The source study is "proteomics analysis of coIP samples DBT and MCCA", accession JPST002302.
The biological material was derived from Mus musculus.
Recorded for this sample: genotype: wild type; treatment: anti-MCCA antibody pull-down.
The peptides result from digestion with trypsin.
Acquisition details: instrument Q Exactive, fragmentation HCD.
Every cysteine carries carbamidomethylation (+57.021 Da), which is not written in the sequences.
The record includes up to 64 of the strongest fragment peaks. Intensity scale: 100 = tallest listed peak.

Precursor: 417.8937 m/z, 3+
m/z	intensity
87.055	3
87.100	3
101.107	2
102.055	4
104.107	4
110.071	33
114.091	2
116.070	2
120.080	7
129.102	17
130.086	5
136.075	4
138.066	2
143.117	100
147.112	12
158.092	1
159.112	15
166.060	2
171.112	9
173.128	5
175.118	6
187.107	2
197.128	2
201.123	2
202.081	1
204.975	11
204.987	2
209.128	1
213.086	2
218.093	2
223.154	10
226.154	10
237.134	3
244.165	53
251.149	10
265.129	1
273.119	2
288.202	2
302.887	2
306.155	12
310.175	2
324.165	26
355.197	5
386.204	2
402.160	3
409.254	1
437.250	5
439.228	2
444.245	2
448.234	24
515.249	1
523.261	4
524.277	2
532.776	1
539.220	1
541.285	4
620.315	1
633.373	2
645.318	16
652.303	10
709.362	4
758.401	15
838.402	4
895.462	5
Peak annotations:
87.055 → imm(N)
101.107 → imm(K)
102.055 → imm(E)
110.071 → imm(H)
129.102 → y1-H2O
130.086 → y1-NH3
143.117 → a2
147.112 → y1
171.112 → b2
173.128 → int IS-CO
187.107 → y3++
201.123 → int IS
202.081 → int SN
223.154 → int HI-CO
226.154 → y2-H2O
237.134 → int VH
244.165 → y2
251.149 → int HI
273.119 → int SNA
306.155 → int SVH-H2O
324.165 → int SVH
355.197 → y3-H2O
386.204 → int ISNA
402.160 → int SNAE
437.250 → int ISVH
439.228 → y8-H2O++
444.245 → y4
448.234 → y8++
532.776 → y10-NH3++
541.285 → y10++
645.318 → y6
758.401 → y7
895.462 → y8
Likeliest peptide: GISVHISNAEPK
Confidence: 0.99
Modifications: none
Formula: C54H90N16O18
Mass error: -2.1 ppm
Intensity explained: 80%
Backbone bonds with an ion: 8 of 11
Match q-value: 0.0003
Protein match: TAR DNA-binding protein 43 (Tardbp, Q921F2)
Protein positions: 252-263
Taxon: Mus musculus
Observed mass: 1250.659 Da